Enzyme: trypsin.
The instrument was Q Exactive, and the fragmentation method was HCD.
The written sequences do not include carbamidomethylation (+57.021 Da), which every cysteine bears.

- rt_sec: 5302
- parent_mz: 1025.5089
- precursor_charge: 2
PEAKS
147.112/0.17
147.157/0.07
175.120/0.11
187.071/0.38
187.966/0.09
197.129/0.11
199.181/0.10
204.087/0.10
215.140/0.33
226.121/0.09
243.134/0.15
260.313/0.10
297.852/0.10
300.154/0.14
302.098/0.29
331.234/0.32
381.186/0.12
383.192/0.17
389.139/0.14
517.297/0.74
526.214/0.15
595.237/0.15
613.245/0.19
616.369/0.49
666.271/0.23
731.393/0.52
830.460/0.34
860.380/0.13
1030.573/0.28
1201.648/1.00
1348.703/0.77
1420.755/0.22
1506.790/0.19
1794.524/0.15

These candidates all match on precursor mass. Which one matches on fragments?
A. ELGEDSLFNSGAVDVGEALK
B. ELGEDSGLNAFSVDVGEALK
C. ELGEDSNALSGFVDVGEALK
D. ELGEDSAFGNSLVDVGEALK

ELGEDSAFGNSLVDVGEALK, candidate D.

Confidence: firm, 99%
Assigned peaks: 147.112 y1 | 187.071 int(GE) | 215.140 a2 | 243.134 b2 | 300.154 b3 | 302.098 int(GED) | 331.234 y3 | 517.297 y5 | 526.214 b5-H2O | 613.245 b6-H2O | 616.369 y6 | 731.393 y7 | 830.460 y8 | 1030.573 y10 | 1201.648 y12 | 1348.703 y13 | 1506.790 y15